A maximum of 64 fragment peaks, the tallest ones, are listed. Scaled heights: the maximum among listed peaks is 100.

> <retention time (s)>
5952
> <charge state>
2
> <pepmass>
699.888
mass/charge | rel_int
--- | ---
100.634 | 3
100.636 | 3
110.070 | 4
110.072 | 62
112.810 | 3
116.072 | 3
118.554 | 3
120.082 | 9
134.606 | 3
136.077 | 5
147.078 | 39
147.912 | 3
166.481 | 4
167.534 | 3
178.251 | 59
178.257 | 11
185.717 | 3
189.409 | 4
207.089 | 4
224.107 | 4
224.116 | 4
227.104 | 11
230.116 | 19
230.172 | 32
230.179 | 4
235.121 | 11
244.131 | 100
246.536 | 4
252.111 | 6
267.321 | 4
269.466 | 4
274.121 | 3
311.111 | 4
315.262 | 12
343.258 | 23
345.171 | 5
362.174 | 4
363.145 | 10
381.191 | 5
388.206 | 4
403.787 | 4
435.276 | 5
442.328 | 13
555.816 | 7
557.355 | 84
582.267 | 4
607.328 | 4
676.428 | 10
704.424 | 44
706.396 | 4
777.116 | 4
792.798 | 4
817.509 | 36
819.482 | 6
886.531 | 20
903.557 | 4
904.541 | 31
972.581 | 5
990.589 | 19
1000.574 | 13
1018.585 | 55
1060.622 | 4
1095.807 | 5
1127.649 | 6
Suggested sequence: [+229.1629]-IVDFLSNHPQ - 0.99
PTMs: a TMT 6/10/11-plex tag on the N-terminus | Elemental formula: C61[13C]4H100N15[15N]O18 | Theoretical neutral mass: 1397.7506 Da | Share of listed intensity explained: 73% | Cleavages seen: 9 of 9 | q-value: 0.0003 | Protein: O-acetylhomoserine/O-acetylserine sulfhydrylase (Dhaf_1146, B8G0Z0) | Organism: Desulfitobacterium hafniense | Peptide ends: one end was not made by the enzyme | Order taken from the database: none
Peak labels:
147.078 → y1
244.131 → y2
381.191 → y3
582.267 → y5
343.258 → b1
442.328 → b2
557.355 → b3
704.424 → b4
817.509 → b5
904.541 → b6
1018.585 → b7
227.104 → y2-NH3
886.531 → b6-H2O
1000.574 → b7-H2O
315.262 → a1
676.428 → a4
990.589 → a7
224.116 → int(NH-CO)
235.121 → int(HP)
252.111 → int(NH)
362.174 → int(VDF)
110.072 → imm H
120.082 → imm F
230.172 → intact tag

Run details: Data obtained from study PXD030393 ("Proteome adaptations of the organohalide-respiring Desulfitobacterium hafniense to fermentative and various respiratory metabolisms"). The sample was taken from Desulfitobacterium hafniense DCB-2. Cell pellets sonicated, SDS-solubilised, FASP digestion with Lys-C/trypsin, TMT10plex labelling, pooled, OFF-Gel fractionation into 12 fractions; nano RP C18 LC on Orbitrap Fusion Lumos, top-speed DDA with HCD. Sample conditions: strain: DCB-2; material: cells; extract: OFF-Gel peptide fraction; fraction: 04. Protease used: trypsin. These are HCD spectra acquired on Orbitrap Fusion Lumos.